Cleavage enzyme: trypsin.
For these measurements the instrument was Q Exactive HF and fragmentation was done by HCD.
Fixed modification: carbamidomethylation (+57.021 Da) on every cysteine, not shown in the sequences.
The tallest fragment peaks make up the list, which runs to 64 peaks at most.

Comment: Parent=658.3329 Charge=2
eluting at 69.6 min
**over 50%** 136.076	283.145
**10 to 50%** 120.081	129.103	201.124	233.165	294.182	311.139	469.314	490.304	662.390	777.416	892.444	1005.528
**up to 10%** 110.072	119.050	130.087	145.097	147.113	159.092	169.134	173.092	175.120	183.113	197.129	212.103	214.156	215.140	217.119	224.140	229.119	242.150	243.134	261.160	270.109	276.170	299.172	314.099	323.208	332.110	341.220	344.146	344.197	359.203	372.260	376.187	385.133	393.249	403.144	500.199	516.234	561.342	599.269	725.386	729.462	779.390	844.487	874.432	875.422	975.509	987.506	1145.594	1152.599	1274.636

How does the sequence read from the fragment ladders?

The precursor ion at m/z 658.3329 carries charge 2+, so its neutral mass is 1314.651 Da.

Take water plus a proton (19.018) as the start and read the y series from the C-terminus:
y1 147.113: +128.095 = K
y2 294.182: +147.069 = F
y3 393.249: +99.067 = V
y4 490.304: +97.055 = P
y5 561.342: +71.038 = A
y6 662.390: +101.048 = T
y7 777.416: +115.026 = D
y8 892.444: +115.028 = D
y9 1005.528: +113.084 = L/I
y10 1152.599: +147.071 = F
Interval from the last y ion to the full peptide (MH+): 163.06 = Y

YFLDDTAPVFK is the matched peptide, and its calculated mass is 1314.650 Da. Telling L from I takes more than these masses.

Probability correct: 99%
Fragment ions: Imm-F (120.081) | y1-H2O+ (129.103) | y1-NH3+ (130.087) | Imm-Y (136.076) | TA-CO internal (145.097) | y1+ (147.113) | PV-CO internal (169.134) | TA internal (173.092) | PV internal (197.129) | LD-CO internal (201.124) | LD internal (229.119) | FL-CO internal (233.165) | FL internal (261.160) | y2-H2O+ (276.170) | a2+ (283.145) | y2+ (294.182) | b2+ (311.139) | DDT-H2O internal (314.099) | DDT internal (332.110) | LDD internal (344.146) | PVF internal (344.197) | FLD internal (376.187) | y3+ (393.249) | DDTA internal (403.144) | y4+ (490.304) | y5+ (561.342) | y6+ (662.390) | y7+ (777.416) | y8-H2O+ (874.432) | y8-NH3+ (875.422) | y8+ (892.444) | y9+ (1005.528) | y10+ (1152.599)